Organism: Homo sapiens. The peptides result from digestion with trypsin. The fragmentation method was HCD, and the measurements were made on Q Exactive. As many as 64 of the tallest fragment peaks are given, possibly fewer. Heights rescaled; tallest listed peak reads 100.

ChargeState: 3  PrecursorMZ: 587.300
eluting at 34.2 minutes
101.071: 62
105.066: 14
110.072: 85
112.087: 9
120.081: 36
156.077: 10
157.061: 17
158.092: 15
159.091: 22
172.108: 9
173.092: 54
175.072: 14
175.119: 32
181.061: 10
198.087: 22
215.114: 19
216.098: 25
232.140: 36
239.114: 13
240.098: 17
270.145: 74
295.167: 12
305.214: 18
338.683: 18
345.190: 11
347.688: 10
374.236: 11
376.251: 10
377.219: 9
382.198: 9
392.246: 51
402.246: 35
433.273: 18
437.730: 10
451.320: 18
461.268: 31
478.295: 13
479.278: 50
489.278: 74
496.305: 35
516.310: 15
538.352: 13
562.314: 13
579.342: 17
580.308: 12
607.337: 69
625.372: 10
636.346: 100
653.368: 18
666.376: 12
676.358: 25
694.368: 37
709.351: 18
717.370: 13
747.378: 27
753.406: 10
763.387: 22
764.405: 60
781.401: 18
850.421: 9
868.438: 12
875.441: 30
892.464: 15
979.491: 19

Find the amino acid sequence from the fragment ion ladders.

Charge 3+ and m/z 587.300 put the neutral mass of the precursor at 1758.878 Da.

y series (read from the C-terminus; start 19.018, water plus a proton):
y1 175.119: +156.101 = R
y2 232.140: +57.021 = G
y4 402.246: +170.106 = a gap that could be A + V, or G + L/I
y5 489.278: +87.032 = S
y6 636.346: +147.068 = F
y7 764.405: +128.059 = Q
y8 892.464: +128.059 = Q
y9 979.491: +87.027 = S
Remaining mass between the last y ion and MH+: 780.39 = an open gap

From a start of one proton (1.007), the b ions read from the N-terminal end:
b1 392.246: +391.239 = S with the terminal +304.21
b2 479.278: +87.032 = S
b3 607.337: +128.059 = Q
b4 694.368: +87.031 = S
b5 781.401: +87.033 = S
b6 868.438: +87.037 = S

So far the sequence reads (tmtpro)-SSQSSSQQFS[gap 170.106]GR, with masses in place of the unread parts.

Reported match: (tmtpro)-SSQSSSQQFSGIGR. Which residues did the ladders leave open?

- GI: calculated 170.106, observed 170.106
Peptide mass: 1758.882 Da (calculated).

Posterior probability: 99%
Ions assigned:
y1 175.119
y2 232.140
y4 402.246
y5 489.278
y6 636.346
y7 764.405
y8 892.464
y9 979.491
b1 392.246
b2 479.278
b3 607.337
b4 694.368
b5 781.401
b6 868.438
y1-NH3 158.092
y2-NH3 215.114
y7-NH3 747.378
y8-NH3 875.441
y8-H2O²⁺ 437.730
b2-H2O 461.268
b4-H2O 676.358
b5-H2O 763.387
b6-H2O 850.421
a3 579.342
a4 666.376
a5 753.406
internal SS-H2O 157.061
internal SS 175.072
internal SQ-H2O 198.087
internal SQ 216.098
Imm-Q 101.071
Imm-R-NH3 112.087
Imm-F 120.081
whole tag 305.214